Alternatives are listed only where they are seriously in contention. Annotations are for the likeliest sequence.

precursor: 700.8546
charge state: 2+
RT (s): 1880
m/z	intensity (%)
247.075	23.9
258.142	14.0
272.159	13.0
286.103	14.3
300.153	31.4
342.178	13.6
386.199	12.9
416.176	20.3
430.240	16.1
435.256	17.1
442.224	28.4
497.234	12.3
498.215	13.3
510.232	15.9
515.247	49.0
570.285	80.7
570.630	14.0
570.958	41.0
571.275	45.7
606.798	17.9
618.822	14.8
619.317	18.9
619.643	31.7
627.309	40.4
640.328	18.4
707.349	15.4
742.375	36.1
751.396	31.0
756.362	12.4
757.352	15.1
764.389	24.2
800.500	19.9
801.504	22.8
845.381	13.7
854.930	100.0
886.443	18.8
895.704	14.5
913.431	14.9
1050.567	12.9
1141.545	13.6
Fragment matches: 886.443 -> y10; 258.142 -> b3; 386.199 -> b4; 515.247 -> b5; 757.352 -> b8; 913.431 -> b10; 1141.545 -> b12; 497.234 -> b5-H2O; 498.215 -> b5-NH3
Peptide: GVTQEGQGGVLDAIG - strong, 90%
Calculated mass: 1399.6943 Da; Matched intensity: 17%; Cleavages seen: 6 of 14; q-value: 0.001; Source protein: Seed biotin-containing protein SBP65 (LOC101504303, A0A1S2XET4); Species: Cicer arietinum; Neutral mass: 1399.695 Da

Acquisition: Acquired on timsTOF Pro.